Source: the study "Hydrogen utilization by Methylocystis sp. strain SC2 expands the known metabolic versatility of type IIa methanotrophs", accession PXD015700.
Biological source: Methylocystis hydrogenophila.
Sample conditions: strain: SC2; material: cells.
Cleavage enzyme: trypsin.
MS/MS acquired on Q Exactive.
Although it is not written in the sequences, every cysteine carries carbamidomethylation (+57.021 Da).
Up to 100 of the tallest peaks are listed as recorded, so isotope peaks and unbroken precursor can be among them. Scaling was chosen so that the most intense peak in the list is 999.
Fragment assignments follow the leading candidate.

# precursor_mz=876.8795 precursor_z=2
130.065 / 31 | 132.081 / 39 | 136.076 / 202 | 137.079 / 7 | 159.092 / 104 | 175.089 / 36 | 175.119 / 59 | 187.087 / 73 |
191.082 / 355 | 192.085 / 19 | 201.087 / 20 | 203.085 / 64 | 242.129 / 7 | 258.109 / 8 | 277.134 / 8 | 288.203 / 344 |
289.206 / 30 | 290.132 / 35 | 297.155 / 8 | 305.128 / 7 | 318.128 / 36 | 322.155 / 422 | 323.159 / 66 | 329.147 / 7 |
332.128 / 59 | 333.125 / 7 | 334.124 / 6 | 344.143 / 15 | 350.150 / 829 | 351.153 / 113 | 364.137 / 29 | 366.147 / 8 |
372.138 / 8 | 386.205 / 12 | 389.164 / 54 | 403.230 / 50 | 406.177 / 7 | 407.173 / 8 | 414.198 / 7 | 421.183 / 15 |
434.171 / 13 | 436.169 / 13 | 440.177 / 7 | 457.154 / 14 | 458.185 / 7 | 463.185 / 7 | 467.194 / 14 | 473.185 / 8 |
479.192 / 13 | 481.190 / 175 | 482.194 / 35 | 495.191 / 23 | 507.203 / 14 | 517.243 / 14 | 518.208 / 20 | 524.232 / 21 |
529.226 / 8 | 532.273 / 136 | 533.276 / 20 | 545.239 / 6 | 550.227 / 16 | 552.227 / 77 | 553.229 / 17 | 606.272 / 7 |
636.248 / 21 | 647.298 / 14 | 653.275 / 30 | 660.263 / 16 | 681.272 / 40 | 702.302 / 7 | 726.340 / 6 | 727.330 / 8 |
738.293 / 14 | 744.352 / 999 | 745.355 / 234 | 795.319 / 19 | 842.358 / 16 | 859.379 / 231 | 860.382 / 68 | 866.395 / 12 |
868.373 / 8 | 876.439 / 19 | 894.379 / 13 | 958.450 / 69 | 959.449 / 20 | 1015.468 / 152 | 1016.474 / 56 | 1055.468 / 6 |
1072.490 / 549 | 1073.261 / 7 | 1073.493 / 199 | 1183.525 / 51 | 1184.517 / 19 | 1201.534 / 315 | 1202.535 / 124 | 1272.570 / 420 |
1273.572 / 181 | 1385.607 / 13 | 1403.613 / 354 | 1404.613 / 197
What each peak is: 175.119 [y1+ +R] | 288.203 [y2+ +L] | 403.230 [y3+ +D] | 532.273 [y4+ +E] | 647.298 [y5+ +D] | 744.352 [y6+ +P] | 859.379 [y7+ +D] | 958.450 [y8+ +V] | 1015.468 [y9+ +G] | 1072.490 [y10+ +G] | 1201.534 [y11+ +E] | 1272.570 [y12+ +A] | 1403.613 [y13+ +M] | 702.302 [y13++] | 350.150 [b2+ +YW] | 481.190 [b3+ +M] | 552.227 [b4+ +A] | 681.272 [b5+ +E] | 738.293 [b6+ +G] | 795.319 [b7+ +G] | 894.379 [b8+ +V] | 386.205 [y3-NH3+] | 726.340 [y6-H2O+] | 727.330 [y6-NH3+] | 842.358 [y7-NH3+] | 421.183 [y7-H2O++] | 1055.468 [y10-NH3+] | 1183.525 [y11-H2O+] | 1385.607 [y13-H2O+] | 322.155 [a2+] | 524.232 [a4+] | 653.275 [a5+] | 868.373 [p-NH3++] | 175.089 [int(MA-CO)] | 201.087 [int(AE)] | 203.085 [int(MA)] | 258.109 [int(AEG)] | 290.132 [int(WM-CO)] | 318.128 [int(WM)] | 329.147 [int(GGVD)] | 332.128 [int(MAE)] | 389.164 [int(WMA)] | 457.154 [int(DPDE)] | 473.185 [int(DEDL)] | 518.208 [int(WMAE)] | 136.076 [immonium Y] | 159.092 [immonium W] | 137.079 [immonium Y M+1] | 289.206 [y2+ M+1] | 323.159 [a2+ M+1] | 351.153 [b2+ M+1] | 482.194 [b3+ M+1] | 533.276 [y4+ M+1] | 553.229 [b4+ M+1] | 745.355 [y6+ M+1] | 860.382 [y7+ M+1] | 959.449 [y8+ M+1] | 1016.474 [y9+ M+1] | 1073.493 [y10+ M+1] | 1202.535 [y11+ M+1] | 1273.572 [y12+ M+1] | 1404.613 [y13+ M+1]
Assignment: YWMAEGGVDPDEDLR 99%
Modifications: none | Formula: C76H109N19O27S | Calculated mass: 1751.7461 Da | Mass error: -0.9 ppm | Explained intensity: 89% | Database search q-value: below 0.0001 | Residues the ladder does not order: Y1-W2